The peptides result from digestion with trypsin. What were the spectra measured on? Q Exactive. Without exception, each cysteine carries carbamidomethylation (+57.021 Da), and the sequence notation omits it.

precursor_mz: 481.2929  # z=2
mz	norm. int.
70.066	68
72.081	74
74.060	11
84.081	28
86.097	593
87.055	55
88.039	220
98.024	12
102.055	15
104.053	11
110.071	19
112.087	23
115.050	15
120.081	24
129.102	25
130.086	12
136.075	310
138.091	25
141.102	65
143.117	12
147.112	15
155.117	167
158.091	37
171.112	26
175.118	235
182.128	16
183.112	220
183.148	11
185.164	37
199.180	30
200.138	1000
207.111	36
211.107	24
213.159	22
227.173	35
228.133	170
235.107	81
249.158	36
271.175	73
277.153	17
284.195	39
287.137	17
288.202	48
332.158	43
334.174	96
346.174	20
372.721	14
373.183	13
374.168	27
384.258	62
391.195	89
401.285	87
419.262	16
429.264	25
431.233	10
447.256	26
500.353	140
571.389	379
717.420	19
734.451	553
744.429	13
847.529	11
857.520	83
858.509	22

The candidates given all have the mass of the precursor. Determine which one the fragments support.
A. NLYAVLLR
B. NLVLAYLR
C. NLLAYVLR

Answer: A

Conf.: 0.99
Assigned peaks: 72.081 [imm(V)]; 86.097 [imm(L/I)]; 87.055 [a1+]; 112.087 [imm(R-NH3)]; 136.075 [imm(Y)]; 143.117 [internal-AV-CO]; 158.091 [y1-NH3+]; 171.112 [internal-AV]; 175.118 [y1+]; 185.164 [internal-VL-CO]; 199.180 [internal-LL-CO]; 200.138 [a2+]; 207.111 [internal-YA-CO]; 211.107 [b2-NH3+]; 213.159 [internal-VL]; 227.173 [internal-LL]; 228.133 [b2+]; 235.107 [internal-YA]; 249.158 [internal-LY-CO]; 271.175 [y2-NH3+]; 277.153 [internal-LY]; 284.195 [internal-AVL]; 288.202 [y2+]; 334.174 [internal-YAV]; 373.183 [b3-H2O+]; 374.168 [b3-NH3+]; 384.258 [y3-NH3+]; 391.195 [b3+]; 401.285 [y3+]; 447.256 [internal-LYAV]; 500.353 [y4+]; 571.389 [y5+]; 717.420 [y6-NH3+]; 734.451 [y6+]; 847.529 [y7+]